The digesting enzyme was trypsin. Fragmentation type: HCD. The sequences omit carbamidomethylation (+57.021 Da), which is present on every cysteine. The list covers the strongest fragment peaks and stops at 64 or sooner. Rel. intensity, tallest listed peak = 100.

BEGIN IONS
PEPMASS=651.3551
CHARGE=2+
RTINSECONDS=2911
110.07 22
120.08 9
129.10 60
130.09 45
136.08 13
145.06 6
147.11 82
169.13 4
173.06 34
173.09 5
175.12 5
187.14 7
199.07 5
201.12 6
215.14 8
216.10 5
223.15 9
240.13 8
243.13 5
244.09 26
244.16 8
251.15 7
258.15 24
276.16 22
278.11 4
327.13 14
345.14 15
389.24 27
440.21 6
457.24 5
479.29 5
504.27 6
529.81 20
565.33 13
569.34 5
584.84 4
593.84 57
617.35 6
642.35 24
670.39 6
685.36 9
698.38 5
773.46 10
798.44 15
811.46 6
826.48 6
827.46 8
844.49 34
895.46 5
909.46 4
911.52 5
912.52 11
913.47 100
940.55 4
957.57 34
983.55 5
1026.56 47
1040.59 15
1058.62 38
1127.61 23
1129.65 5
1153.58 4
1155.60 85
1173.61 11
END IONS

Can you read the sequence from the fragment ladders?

The precursor ion at m/z 651.3551 carries charge 2+, so its neutral mass is 1300.696 Da.

y series from the C-terminal end, starting value H2O + H+ (19.018):
y1 147.11: +128.09 = K
y2 276.16: +129.05 = E
y3 389.24: +113.08 = L/I
y4 504.27: +115.03 = D
y5 617.35: +113.08 = L/I
y6 773.46: +156.11 = R
y7 844.49: +71.03 = A
y8 957.57: +113.08 = L/I
y9 1058.62: +101.05 = T
Final y -> MH+: 243.08 = a gap that fits D + Q, or E + N, or G + W (order open)

Take a proton (1.007) as the start and read the b series from the N-terminus:
b2 173.06: +172.05 = a gap that fits D + G (order open)
b3 244.09: +71.03 = A
b4 345.14: +101.05 = T
b? 685.36: +340.22 = a stretch of undetermined residues
b? 798.44: +113.08 = L/I
b? 913.47: +115.03 = D
b? 1026.56: +113.09 = L/I
b? 1155.60: +129.04 = E
Going from the last b ion to the whole peptide (MH+ minus water): 128.09 = K

Together the steps give <gap 172.05>ATLARLDLEK, with each open stretch written as its mass. Mass does not tell L from I, so L stands for either.

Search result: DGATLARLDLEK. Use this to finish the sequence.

The gap of 172.05 is DG, calculated 172.048.
Calculated mass 1300.699 Da; observed 1300.696 Da.

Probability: 0.99
Matched peaks:
y1 +K	147.11
y2 +E	276.16
y3 +L	389.24
y4 +D	504.27
y5 +L	617.35
y6 +R	773.46
y7 +A	844.49
y8 +L	957.57
y8²⁺	479.29
y9 +T	1058.62
y9²⁺	529.81
y10²⁺ +A	565.33
y11²⁺ +G	593.84
b2 +DG	173.06
b3 +A	244.09
b4 +T	345.14
b7 +LAR	685.36
b8 +L	798.44
b9 +D	913.47
b9²⁺	457.24
b10 +L	1026.56
b11 +E	1155.60
y1-H2O	129.10
y1-NH3	130.09
y2-H2O	258.15
y7-H2O	826.48
y7-NH3	827.46
y8-NH3	940.55
y11-H2O²⁺	584.84
b4-H2O	327.13
b5-H2O	440.21
b9-H2O	895.46
a2	145.06
a3	216.10
a11	1127.61
parent-H2O²⁺	642.35
int. AT	173.09
int. TL-CO	187.14
int. TL	215.14
int. LE	243.13